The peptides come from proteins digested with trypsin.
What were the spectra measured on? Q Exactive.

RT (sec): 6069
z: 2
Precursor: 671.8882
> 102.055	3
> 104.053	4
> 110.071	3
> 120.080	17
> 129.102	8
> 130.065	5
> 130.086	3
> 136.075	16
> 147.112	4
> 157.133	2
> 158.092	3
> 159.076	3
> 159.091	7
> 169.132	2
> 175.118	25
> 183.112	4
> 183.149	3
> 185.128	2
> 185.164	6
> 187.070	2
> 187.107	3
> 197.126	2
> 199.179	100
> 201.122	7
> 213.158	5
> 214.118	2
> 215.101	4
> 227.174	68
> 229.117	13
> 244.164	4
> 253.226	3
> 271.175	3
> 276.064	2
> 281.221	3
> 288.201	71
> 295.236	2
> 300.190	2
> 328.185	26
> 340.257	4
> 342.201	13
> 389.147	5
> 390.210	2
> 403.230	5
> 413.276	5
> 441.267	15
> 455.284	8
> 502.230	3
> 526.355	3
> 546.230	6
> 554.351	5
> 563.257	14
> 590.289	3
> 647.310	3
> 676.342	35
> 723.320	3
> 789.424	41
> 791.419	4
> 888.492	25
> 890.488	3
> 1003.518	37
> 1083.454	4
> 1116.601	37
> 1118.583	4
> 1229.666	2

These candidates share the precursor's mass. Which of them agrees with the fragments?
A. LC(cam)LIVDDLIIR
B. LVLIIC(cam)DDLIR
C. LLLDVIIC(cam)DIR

Selected: C, LLLDVIIC(cam)DIR. Looking at matched b and y ions, we get 2 for A, 3 for B and 13 for C.

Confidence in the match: 0.99
Peak identities: y1+ 175.118, y2+ 288.201, y3+ 403.230, y4+ 563.257, y5+ 676.342, y6+ 789.424, y7+ 888.492, y8+ 1003.518, y9+ 1116.601, b2+ 227.174, b3+ 340.257, b4+ 455.284, b5+ 554.351, y1-NH3+ 158.092, y2-NH3+ 271.175, y4-NH3+ 546.230, a2+ 199.179, a5+ 526.355, internal VI-CO 185.164, internal DV-CO 187.107, internal LD-CO 201.122, internal VI 213.158, internal DV 215.101, internal LD 229.117, internal C(cam)D 276.064, internal LDV 328.185, internal LLD 342.201, internal IC(cam)D 389.147, internal LLDV 441.267, internal IIC(cam)D 502.230